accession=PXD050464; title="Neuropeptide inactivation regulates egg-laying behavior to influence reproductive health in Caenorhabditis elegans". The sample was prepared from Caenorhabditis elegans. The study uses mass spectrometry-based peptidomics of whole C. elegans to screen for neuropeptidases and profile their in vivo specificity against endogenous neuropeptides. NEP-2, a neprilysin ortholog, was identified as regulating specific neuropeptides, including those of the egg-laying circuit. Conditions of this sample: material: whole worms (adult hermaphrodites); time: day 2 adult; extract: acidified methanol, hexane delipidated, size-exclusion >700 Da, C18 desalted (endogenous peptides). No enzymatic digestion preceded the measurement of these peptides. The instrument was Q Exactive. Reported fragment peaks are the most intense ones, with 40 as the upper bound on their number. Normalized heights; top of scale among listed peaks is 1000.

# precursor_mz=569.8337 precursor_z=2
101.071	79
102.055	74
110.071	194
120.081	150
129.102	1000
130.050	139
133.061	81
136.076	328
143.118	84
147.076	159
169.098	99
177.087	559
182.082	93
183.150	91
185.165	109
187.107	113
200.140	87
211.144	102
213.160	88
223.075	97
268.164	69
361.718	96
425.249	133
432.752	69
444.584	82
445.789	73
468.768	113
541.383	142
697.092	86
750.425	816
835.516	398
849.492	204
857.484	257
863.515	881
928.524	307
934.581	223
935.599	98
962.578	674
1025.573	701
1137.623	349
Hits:
- IPAPRGTGIVSA (0.99)
Mods: none; Chemical formula: C50H87N15O15; Calculated mass: 1137.6506 Da; Explained intensity: 57%; Bond coverage: 6 of 11; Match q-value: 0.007; Source protein: Small ribosomal subunit protein uS5 (rps-2, P51403); Location: 192-203; Residues the ladder does not order: P4-G8, S11-A12
Fragment annotation: 863.515 -> b9, 750.425 -> b8, 1025.573 -> y11, 962.578 -> b10, 177.087 -> y2, 835.516 -> a9, 928.524 -> y10, 857.484 -> y9, 934.581 -> a10, 187.107 -> int VS, 185.165 -> int IV-CO, 211.144 -> b2, 169.098 -> int PA, 183.150 -> a2, 213.160 -> int IV